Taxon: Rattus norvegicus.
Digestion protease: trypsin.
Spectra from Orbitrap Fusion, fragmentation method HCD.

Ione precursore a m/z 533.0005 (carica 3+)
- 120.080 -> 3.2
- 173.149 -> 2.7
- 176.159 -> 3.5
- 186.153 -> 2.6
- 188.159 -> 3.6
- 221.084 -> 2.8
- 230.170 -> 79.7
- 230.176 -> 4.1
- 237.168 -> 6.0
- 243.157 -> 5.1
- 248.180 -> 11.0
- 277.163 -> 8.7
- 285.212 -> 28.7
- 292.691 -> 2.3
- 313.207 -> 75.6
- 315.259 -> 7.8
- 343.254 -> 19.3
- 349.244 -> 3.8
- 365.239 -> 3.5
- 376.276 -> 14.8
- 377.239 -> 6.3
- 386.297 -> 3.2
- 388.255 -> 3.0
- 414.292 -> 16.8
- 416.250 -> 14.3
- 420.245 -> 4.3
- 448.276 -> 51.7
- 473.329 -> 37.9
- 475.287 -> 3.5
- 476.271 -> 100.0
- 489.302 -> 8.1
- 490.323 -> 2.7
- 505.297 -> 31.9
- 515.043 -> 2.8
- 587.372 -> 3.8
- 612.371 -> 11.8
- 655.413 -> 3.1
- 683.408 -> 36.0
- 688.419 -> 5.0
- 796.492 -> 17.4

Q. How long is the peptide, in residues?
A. Residues: 10.

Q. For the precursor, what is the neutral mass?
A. The m/z less the proton mass (1.00728), all multiplied by 3, is 1595.980 Da.

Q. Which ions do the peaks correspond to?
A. y1 +K[TMT6plex] = 376.276, y2 +P = 473.329, y2++ = 237.168, y3 +N = 587.372, y4 +T = 688.419, b1 +[TMT6plex]-W = 416.250, b3 +PV = 612.371, b4 +A = 683.408, b5 +L = 796.492, a1 = 388.255, a4 = 655.413, intact tag = 230.170

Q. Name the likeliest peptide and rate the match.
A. [TMT6plex]-WPVALITNPK[TMT6plex] (confident)

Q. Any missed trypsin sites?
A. No missed sites.